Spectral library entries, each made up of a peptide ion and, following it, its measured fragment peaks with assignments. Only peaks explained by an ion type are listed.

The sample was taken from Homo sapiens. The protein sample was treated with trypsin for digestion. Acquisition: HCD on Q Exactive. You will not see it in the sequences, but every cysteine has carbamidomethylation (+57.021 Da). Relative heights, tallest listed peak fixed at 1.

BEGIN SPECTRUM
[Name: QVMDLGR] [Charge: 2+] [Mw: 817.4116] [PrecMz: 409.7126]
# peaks
157.108/0.039 <y1-H2O+>
158.092/0.136 <y1-NH3+>
171.112/0.048 <internal LG>
175.119/0.572 <y1+>
200.139/0.281 <a2+>
210.124/0.260 <b2-H2O+>
215.113/0.090 <y2-NH3+>
232.140/0.262 <y2+>
247.075/0.150 <internal MD>
328.197/0.036 <y3-NH3+>
342.147/0.053 <b3-NH3+>
345.224/1.000 <y3+>
400.707/0.535 <prec-H2O++>
442.239/0.056 <y4-H2O+>
443.224/0.035 <y4-NH3+>
456.192/0.115 <b4-H2O+>
460.251/0.630 <y4+>
591.291/0.925 <y5+>
690.360/0.096 <y6+>
END SPECTRUM
ID confidence: 99%

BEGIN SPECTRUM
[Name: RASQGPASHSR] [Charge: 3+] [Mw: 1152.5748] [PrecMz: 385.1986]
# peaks
157.109/0.179 <y1-H2O+>
158.093/0.089 <b3++>
175.119/1.000 <y1+>
200.109/0.079 <y3++>
213.118/0.066 <b4-H2O++>
243.625/0.117 <y4++>
262.152/0.156 <y2+>
315.177/0.087 <b3+>
327.671/0.134 <y6++>
399.211/0.094 <y3+>
443.237/0.100 <b4+>
472.264/0.153 <a5+>
483.233/0.182 <b5-NH3+>
486.243/0.443 <y4+>
500.259/0.625 <b5+>
557.277/0.324 <y5+>
654.335/0.139 <y6+>
711.357/0.098 <y7+>
END SPECTRUM
ID confidence: 99%